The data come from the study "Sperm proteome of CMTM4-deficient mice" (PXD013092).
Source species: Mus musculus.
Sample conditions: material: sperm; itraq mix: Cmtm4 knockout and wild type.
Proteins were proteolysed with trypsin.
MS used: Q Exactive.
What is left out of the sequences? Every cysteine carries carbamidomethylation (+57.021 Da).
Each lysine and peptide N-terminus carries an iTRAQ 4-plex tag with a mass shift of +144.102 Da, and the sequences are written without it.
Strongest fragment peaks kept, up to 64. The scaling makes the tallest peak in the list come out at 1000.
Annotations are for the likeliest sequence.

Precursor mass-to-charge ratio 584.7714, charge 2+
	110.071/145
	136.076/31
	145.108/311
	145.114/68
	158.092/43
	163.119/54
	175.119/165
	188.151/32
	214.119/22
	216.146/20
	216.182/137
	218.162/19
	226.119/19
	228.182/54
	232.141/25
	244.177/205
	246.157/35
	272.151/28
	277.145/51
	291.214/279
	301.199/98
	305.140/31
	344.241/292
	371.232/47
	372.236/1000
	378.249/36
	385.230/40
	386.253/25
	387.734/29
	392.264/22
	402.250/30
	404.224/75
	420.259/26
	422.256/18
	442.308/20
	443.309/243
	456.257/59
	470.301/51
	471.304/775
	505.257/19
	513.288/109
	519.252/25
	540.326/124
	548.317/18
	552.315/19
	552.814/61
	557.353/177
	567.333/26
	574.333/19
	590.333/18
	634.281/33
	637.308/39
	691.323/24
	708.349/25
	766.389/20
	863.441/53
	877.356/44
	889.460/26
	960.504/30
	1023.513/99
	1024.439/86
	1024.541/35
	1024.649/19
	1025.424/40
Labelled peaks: y1+ +R at 175.119, y3+ +QT at 404.224, y4+ +D at 519.252, y5+ +D at 634.281, y7+ +QD at 877.356, y1-NH3+ at 158.092, whole tag at 145.108
Rank 1: FQDDDQTR
Confidence: 90%
Elemental formula: C45[13C]3H73N14[15N]O19; Mass error: +0.4 ppm; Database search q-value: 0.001; From protein: DnaJ homolog subfamily C member 11 (Dnajc11, Q5U458); Position in protein: 314-321; Order not fixed by the main ion series: Q2-D3, Q6-T7